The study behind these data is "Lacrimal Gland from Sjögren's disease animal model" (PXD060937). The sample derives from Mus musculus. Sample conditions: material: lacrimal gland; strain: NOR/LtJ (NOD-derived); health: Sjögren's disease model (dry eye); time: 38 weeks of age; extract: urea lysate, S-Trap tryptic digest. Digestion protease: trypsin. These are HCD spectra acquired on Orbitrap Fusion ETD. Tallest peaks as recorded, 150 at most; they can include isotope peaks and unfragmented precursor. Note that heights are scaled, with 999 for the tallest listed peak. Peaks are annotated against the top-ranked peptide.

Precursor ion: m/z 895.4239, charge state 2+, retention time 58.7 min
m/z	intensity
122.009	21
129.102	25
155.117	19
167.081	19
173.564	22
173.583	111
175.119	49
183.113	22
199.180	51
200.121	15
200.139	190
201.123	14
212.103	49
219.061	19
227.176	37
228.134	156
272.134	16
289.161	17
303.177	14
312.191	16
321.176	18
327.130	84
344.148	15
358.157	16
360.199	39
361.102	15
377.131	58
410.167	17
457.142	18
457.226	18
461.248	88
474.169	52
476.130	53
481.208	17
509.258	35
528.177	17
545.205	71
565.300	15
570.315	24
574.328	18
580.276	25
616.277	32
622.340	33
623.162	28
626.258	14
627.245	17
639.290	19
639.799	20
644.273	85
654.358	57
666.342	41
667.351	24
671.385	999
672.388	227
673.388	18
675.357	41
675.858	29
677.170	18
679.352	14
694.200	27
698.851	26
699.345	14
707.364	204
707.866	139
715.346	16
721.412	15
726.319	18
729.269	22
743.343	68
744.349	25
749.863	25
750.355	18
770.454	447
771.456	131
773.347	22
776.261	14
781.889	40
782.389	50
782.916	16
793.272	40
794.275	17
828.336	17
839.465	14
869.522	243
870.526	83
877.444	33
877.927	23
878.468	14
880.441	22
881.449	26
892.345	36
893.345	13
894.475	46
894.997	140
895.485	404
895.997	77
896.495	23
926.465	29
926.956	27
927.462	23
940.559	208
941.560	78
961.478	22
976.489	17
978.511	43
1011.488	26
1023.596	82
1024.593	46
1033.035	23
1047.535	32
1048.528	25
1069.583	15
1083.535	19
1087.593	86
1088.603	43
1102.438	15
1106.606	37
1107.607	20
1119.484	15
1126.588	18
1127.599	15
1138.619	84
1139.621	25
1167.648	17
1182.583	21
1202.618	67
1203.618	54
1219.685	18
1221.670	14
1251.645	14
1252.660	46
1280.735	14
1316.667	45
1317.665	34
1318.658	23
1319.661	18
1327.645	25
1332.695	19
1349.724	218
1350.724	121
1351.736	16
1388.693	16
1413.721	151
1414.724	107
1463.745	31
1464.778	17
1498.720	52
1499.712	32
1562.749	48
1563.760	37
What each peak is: {"175.119": "y1+", "200.139": "a2+", "212.103": "int(PN)", "228.134": "b2+", "272.134": "y2-NH3+", "289.161": "y2+", "312.191": "int(PIT)", "327.130": "int(PND)", "360.199": "y3+", "361.102": "int(C[Methylthio]PN)", "377.131": "b3+", "461.248": "y4+", "474.169": "int(PNDM[Oxidation])", "476.130": "int(C[Methylthio]PND)", "545.205": "int(PNDM[Oxidation]A)", "574.328": "y5+", "644.273": "int(PNDM[Oxidation]AV)", "654.358": "y6-NH3+", "671.385": "y6+", "672.388": "y6+ M+1", "673.388": "y6+ M+2", "698.851": "y13-NH3++", "707.364": "y13++", "707.866": "y13++ M+1", "770.454": "y7+", "771.456": "y7+ M+1", "773.347": "y14-NH3++", "869.522": "y8+", "870.526": "y8+ M+1", "940.559": "y9+", "941.560": "y9+ M+1", "1023.596": "y10-CH4SO+", "1024.593": "y10-CH4SO+ M+1", "1069.583": "y10-H2O+", "1087.593": "y10+", "1088.603": "y10+ M+1", "1102.438": "b10-NH3+", "1138.619": "y11-CH4SO+", "1139.621": "y11-CH4SO+ M+1", "1202.618": "y11+", "1203.618": "y11+ M+1", "1252.660": "y12-CH4SO+", "1316.667": "y12+", "1317.665": "y12+ M+1", "1318.658": "y12+ M+2", "1319.661": "y12+ M+3", "1349.724": "y13-CH4SO+", "1350.724": "y13-CH4SO+ M+1", "1351.736": "y13-CH4SO+ M+2", "1413.721": "y13+", "1414.724": "y13+ M+1", "1498.720": "y14-CH4SO+", "1499.712": "y14-CH4SO+ M+1"}
Best match: NIC[Methylthio]PNDM[Oxidation]AVVPITANR (very high)
PTMs: methylthio (MMTS) blocking on C3 and oxidation on M7
Formula: C73H124N22O24S3
Theoretical neutral mass: 1788.8321 Da
Mass error: +0.6 ppm
Intensity explained: 64%
Source protein: Prolactin-inducible protein homolog (Pip, P02816)
Protein's organism: Mus musculus